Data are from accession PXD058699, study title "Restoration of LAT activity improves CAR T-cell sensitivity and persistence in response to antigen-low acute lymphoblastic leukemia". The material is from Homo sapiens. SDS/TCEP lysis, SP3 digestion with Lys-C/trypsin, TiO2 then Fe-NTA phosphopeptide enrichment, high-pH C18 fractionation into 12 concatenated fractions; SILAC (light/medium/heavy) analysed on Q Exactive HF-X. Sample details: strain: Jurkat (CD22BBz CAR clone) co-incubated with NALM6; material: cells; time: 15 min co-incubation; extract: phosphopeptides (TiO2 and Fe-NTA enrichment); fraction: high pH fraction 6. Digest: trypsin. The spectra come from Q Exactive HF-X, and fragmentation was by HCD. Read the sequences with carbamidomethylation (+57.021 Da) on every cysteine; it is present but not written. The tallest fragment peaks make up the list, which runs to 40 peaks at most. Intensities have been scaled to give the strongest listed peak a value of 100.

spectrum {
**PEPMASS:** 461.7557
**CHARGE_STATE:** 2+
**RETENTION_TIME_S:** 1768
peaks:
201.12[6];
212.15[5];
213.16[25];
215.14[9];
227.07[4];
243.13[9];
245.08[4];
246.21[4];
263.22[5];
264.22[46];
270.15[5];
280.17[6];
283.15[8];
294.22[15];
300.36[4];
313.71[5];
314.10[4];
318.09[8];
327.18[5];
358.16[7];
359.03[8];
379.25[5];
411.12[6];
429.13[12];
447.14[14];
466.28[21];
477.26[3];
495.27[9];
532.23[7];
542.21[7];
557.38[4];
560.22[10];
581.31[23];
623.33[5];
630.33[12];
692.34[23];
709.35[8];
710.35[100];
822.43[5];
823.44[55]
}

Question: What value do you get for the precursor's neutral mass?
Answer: (m/z − 1.00728) × 2 = 921.497 Da.

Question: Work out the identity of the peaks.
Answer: 264.22: y2; 379.25: y3; 466.28: y4; 581.31: y5; 710.35: y6; 823.44: y7; 213.16: b2; 246.21: y2-H2O; 692.34: y6-H2O; 215.14: internal LE-CO; 227.07: internal ED-H2O; 243.13: internal LE; 245.08: internal ED; 318.09: internal DSD; 358.16: internal LED; 447.14: internal EDSD

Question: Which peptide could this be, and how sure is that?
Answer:
  VLEDSDLK[+4.0251] (99%)